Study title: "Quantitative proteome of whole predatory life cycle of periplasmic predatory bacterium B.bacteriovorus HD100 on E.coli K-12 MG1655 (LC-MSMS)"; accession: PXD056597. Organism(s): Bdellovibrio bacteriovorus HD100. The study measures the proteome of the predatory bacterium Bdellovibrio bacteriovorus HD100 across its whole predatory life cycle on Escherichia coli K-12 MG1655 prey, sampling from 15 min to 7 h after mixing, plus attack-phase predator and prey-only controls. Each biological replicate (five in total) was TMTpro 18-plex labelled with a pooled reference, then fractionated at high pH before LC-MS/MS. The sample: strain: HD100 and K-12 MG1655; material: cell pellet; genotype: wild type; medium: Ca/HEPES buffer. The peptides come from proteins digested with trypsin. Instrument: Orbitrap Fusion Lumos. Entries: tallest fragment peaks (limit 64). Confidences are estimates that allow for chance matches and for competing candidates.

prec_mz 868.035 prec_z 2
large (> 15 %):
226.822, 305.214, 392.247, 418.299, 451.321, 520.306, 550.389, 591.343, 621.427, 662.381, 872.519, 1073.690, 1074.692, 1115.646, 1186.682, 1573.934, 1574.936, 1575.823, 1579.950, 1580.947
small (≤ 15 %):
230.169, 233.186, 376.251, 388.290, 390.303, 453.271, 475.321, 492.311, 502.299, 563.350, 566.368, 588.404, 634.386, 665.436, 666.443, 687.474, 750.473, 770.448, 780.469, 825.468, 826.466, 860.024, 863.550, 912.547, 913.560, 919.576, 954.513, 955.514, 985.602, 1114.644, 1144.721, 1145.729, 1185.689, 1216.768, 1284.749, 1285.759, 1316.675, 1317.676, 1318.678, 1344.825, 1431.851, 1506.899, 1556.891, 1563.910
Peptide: [TMTpro]-SQAAPLLEAVK[TMTpro]
Probability correct: 99%
Other contenders: none found
Mods: a TMTpro tag on the N-terminus and a TMTpro tag on K11
Theoretical neutral mass: 1734.0537 Da
Matched intensity: 49%
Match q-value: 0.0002
Residues the ladder does not order: P5-L6
Peak annotations:
m/z 305.214: cleaved tag
m/z 392.247: b1
m/z 451.321: y1
m/z 453.271: PLLE internal
m/z 492.311: a2
m/z 502.299: b2-H2O
m/z 520.306: b2
m/z 550.389: y2
m/z 563.350: a3
m/z 591.343: b3
m/z 621.427: y3
m/z 634.386: a4
m/z 662.381: b4
m/z 750.473: y4
m/z 863.550: y5
m/z 872.519: b6
m/z 985.602: b7
m/z 1073.690: y7
m/z 1114.644: b8
m/z 1115.646: b8 13C
m/z 1144.721: y8
m/z 1145.729: y8 13C
m/z 1185.689: b9
m/z 1284.749: b10